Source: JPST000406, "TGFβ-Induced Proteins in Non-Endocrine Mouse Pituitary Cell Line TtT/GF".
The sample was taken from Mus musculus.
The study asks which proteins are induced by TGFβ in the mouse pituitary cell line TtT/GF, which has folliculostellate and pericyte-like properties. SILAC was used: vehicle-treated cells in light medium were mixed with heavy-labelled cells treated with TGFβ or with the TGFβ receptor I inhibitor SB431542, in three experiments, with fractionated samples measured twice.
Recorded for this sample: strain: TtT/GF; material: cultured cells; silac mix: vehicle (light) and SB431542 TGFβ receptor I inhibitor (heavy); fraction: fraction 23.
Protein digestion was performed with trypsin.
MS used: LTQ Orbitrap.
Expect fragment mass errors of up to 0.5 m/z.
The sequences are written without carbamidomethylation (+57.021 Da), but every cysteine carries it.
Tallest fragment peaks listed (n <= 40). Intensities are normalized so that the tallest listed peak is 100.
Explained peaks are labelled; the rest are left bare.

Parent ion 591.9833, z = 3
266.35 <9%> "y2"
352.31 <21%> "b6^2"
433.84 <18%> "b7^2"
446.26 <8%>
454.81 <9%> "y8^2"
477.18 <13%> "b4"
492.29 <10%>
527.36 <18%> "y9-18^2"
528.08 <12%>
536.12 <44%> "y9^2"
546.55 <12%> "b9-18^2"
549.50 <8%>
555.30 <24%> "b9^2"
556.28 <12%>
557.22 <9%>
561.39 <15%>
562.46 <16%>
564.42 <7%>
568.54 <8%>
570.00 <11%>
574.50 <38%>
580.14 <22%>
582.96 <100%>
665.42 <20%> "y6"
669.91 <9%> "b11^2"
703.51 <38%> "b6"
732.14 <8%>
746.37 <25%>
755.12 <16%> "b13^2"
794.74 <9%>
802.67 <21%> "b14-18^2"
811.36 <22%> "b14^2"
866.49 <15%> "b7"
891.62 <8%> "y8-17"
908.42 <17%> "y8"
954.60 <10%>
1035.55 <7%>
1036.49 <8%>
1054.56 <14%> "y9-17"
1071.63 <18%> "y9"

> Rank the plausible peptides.
R(+6)GPCIIYNEDNGIIK(+6)
Probability: 0.99